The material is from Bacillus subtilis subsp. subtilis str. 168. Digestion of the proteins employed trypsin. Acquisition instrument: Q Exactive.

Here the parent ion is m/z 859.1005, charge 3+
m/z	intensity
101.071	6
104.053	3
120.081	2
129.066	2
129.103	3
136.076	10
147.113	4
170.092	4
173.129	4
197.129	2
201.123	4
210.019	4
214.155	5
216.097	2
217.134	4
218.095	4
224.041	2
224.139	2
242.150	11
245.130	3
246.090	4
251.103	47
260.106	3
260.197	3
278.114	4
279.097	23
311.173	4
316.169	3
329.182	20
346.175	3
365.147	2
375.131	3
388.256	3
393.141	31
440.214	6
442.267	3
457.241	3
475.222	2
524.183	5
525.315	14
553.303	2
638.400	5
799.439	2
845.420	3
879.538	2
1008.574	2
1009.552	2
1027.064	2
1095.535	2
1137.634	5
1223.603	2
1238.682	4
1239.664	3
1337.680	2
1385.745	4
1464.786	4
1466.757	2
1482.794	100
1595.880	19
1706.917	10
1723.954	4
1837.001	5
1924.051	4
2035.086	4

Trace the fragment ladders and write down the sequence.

A neutral mass of 2574.280 Da follows from the precursor at m/z 859.1005 with charge 3+.

y series, read from the C-terminus, beginning at water plus a proton (19.018):
y1 147.113: +128.095 = K
y2 260.197: +113.084 = L/I
y3 388.256: +128.059 = Q
y4 525.315: +137.059 = H
y5 638.400: +113.085 = L/I
y7 879.538: +241.138 = a gap consistent with L/I + Q
y8 1008.574: +129.036 = E
y9 1137.634: +129.060 = E
y10 1238.682: +101.048 = T
y11 1385.745: +147.063 = F
y12 1482.794: +97.049 = P
y13 1595.880: +113.086 = L/I
y14 1723.954: +128.074 = Q
y16 1924.051: +200.097 = a gap consistent with A + E, or L/I + S, or T + V
Gap between the last y ion and the whole peptide (MH+): 651.24 = an unread stretch

With a proton (1.007) as the starting point, the b ladder from the N-terminus reads:
b2 279.097: +278.090 = a gap consistent with D + Y, or F + M, or M + M(+15.99)
b3 393.141: +114.044 = N
b4 524.183: +131.042 = M

The complement of y 1924.051 lies 128.06 from b 524.183: Q

The steps fix [278.090 Da]NMQ[200.097 Da]QLPFTEE[241.138 Da]LHQLK, where a mass stands for residues that they leave open. Read L as L or I.

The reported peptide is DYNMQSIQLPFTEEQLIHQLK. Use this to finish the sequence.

278.090 = DY (calculated 278.090)
200.097 = SI (calculated 200.116)
241.138 = QL (calculated 241.143)
Total: 2574.279 Da calculated, 2574.280 Da from the precursor.

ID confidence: firm
Annotation: imm(Q) 101.071, imm(M) 104.053, imm(F) 120.081, y1-H2O 129.103, imm(Y) 136.076, y1 147.113, int SI-CO 173.129, int SI 201.123, int IQ-CO 214.155, int QS 216.097, int PF-CO 217.134, int NM-CO 218.095, int IQ 242.150, int PF 245.130, int NM 246.090, a2 251.103, int MQ 260.106, y2 260.197, int YN 278.114, b2 279.097, int QSI-H2O 311.173, int QSI 329.182, int PFT 346.175, a3 365.147, b3-H2O 375.131, y3 388.256, b3 393.141, int SIQL 442.267, int QSIQ 457.241, int PFTE 475.222, b4 524.183, y4 525.315, y5 638.400, y7 879.538, y8 1008.574, y9 1137.634, y10 1238.682, y11 1385.745, y12-H2O 1464.786, y12 1482.794, y13 1595.880, y14-NH3 1706.917, y14 1723.954, y16 1924.051, y17-NH3 2035.086